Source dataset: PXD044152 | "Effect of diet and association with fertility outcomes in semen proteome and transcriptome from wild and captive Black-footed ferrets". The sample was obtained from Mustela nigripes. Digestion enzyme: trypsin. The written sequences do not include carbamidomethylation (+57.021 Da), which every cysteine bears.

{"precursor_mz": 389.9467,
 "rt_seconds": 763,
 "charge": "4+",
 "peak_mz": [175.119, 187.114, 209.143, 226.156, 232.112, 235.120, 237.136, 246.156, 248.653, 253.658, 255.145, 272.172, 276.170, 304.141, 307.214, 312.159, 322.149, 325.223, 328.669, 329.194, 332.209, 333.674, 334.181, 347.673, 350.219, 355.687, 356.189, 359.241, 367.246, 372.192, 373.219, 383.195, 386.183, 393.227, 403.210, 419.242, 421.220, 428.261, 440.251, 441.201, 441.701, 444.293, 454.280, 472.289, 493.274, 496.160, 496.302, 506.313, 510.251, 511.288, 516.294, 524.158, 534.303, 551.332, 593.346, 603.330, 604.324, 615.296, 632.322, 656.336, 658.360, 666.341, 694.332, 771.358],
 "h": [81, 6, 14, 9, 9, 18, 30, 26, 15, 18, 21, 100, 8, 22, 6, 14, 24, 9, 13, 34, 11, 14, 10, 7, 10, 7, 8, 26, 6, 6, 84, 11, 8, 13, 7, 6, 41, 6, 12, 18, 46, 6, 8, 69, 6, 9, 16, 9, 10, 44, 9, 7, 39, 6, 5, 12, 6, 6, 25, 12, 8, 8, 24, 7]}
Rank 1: KPVDAFQDCHLAR
Chance of being right: 0.99
Error: +0.7 ppm | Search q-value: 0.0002 | Protein match: Lactotransferrin (LTF, M3YUR9) | Position in protein: 258-270 | Order taken from the database: K1-P2
Ion assignments:
175.119	y(1)
246.156	y(2)
359.241	y(3)
496.302	y(4)
248.653	y(4)²⁺
656.336	y(5)
328.669	y(5)²⁺
771.358	y(6)
386.183	y(6)²⁺
226.156	b(2)
325.223	b(3)
440.251	b(4)
511.288	b(5)
658.360	b(6)
441.701	y(7)-NH3²⁺
307.214	b(3)-H2O
493.274	b(5)-H2O
312.159	internal PVD
383.195	internal PVDA
Looks chimeric with: SPHVLCVTPR/3 at m/z 389.21, with y(2) 272.172, b(3) 322.149, y(3) 373.219, b(4) 421.220, y(4) 472.289, b(5) 534.303, y(5) 632.322, b(6) 694.332